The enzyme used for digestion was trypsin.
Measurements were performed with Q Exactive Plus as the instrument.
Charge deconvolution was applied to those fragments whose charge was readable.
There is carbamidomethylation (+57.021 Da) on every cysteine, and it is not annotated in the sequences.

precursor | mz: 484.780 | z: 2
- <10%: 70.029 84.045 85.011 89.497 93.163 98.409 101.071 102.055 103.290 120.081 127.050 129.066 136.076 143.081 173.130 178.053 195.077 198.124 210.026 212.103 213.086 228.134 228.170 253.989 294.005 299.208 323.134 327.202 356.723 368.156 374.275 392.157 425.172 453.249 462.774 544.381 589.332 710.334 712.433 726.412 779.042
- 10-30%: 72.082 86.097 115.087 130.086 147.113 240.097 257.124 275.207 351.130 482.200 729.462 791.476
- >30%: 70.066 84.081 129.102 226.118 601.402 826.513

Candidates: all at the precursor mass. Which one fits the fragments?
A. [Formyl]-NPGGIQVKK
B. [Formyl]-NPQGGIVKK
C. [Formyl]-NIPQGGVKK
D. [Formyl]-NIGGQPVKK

The answer is B, [Formyl]-NPQGGIVKK. Ion matches (b and y): 6 for A, 11 for B, 4 for C and 4 for D.

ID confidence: fairly high
Fragment assignments:
m/z 147.11: y1
m/z 275.21: y2
m/z 374.28: y3
m/z 544.38: y5
m/z 601.40: y6
m/z 729.46: y7
m/z 826.51: y8
m/z 240.10: b2
m/z 368.16: b3
m/z 425.17: b4
m/z 482.20: b5
m/z 129.10: y1-H2O
m/z 130.09: y1-NH3
m/z 712.43: y7-NH3
m/z 356.72: y7-NH3 2+
m/z 351.13: b3-NH3
m/z 212.10: a2
m/z 198.12: int(PQ-CO)
m/z 226.12: int(PQ)
m/z 228.13: int(GGI)
m/z 228.17: int(VK)
m/z 327.20: int(GGIV)
m/z 70.07: Imm-P
m/z 72.08: Imm-V
m/z 84.05: Imm-Q-NH3
m/z 84.08: Imm-K-NH3
m/z 86.10: Imm-L/I
m/z 101.07: Imm-Q